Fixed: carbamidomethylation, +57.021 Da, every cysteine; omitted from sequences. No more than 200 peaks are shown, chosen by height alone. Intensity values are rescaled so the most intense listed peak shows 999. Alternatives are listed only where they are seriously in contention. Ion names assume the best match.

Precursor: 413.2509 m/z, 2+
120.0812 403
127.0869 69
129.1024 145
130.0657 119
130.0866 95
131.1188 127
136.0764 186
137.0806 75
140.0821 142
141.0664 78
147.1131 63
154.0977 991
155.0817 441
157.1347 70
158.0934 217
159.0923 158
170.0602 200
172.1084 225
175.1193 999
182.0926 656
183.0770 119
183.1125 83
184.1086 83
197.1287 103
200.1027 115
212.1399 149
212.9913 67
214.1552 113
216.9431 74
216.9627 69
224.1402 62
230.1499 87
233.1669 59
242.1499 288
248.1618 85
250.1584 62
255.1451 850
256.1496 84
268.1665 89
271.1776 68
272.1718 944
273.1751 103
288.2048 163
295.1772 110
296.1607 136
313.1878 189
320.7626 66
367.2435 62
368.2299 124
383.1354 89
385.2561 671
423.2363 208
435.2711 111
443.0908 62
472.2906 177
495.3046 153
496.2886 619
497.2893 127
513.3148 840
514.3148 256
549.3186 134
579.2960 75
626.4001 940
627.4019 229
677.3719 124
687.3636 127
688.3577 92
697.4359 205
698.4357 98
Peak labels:
175.1193 y1+
272.1718 y2+
385.2561 y3+
513.3148 y4+
626.4001 y5+
697.4359 y6+
200.1027 b2+
313.1878 b3+
158.0934 y1-NH3+
255.1451 y2-NH3+
367.2435 y3-H2O+
368.2299 y3-NH3+
495.3046 y4-H2O+
496.2886 y4-NH3+
182.0926 b2-H2O+
183.0770 b2-NH3+
295.1772 b3-H2O+
296.1607 b3-NH3+
423.2363 b4-H2O+
172.1084 a2+
214.1552 internal-LQ-CO
242.1499 internal-LQ
256.1496 y2-NH3+ iso1
273.1751 y2+ iso1
497.2893 y4-NH3+ iso1
514.3148 y4+ iso1
627.4019 y5+ iso1
698.4357 y6+ iso1
Likeliest peptide: QALQLPR (confidence 99%)
Mods: none | Elemental formula: C36H64N12O10 | Error: +0.5 ppm | Bond coverage: 6 of 6 | Protein: Trigger factor (tig, B4EU52) | Organism: Proteus mirabilis | Observed mass: 824.487 Da | Order taken from the database: none

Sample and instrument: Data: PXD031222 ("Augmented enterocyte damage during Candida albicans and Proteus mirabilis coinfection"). Species in the dataset: Candida albicans and Proteus mirabilis HI4320. Conditions of this sample: strain: HI4320; medium: KBM cell culture medium; treatment: none (unconditioned medium); time: 5 h. Peptides were produced with trypsin as the protease. Source instrument: Q Exactive HF.